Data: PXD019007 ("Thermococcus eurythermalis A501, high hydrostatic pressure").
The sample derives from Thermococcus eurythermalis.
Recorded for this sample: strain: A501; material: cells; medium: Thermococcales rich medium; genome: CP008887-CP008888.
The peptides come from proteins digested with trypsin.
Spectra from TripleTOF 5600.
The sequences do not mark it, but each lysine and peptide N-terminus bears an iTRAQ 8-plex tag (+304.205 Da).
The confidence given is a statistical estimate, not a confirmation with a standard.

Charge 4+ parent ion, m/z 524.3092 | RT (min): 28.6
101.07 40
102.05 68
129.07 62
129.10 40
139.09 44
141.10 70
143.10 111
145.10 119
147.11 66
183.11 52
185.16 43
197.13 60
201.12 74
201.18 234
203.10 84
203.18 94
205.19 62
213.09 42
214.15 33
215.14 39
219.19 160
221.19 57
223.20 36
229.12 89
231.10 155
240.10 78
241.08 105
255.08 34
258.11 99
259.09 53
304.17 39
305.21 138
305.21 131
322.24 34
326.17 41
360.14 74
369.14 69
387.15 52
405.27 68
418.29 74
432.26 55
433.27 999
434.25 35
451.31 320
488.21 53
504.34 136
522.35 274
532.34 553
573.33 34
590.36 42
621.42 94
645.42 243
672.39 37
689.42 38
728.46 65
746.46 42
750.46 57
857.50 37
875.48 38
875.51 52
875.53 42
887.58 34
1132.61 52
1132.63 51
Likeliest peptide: QVLTEEQIVEVAK (0.99)
Modifications: only the fixed ones; Formula: C79[13C]14H160N22[15N]2O29; Monoisotopic mass: 2093.2193 Da; Share of listed intensity explained: 66%; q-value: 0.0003; Protein's organism: Thermococcus eurythermalis; Measured neutral mass: 2093.208 Da
What each peak is:
101.07,immonium Q
102.05,immonium E
197.13,int(LT-H2O)
201.12,int(VE-CO)
203.10,int(TE-CO)
213.09,int(TE-H2O)
215.14,int(LT)
229.12,int(VE)
231.10,int(TE)
240.10,int(EQ-H2O)
241.08,int(EE-H2O)
258.11,int(EQ)
259.09,int(EE)
305.21,tag ion
360.14,int(TEE)
387.15,int(EEQ)
405.27,a(1)+
433.27,b(1)+
451.31,y(1)+
504.34,a(2)+
522.35,y(2)+
532.34,b(2)+
621.42,y(3)+
645.42,b(3)+
728.46,b(4)-H2O+
746.46,b(4)+
750.46,y(4)+
857.50,b(5)-H2O+
875.51,b(5)+
1132.61,b(7)+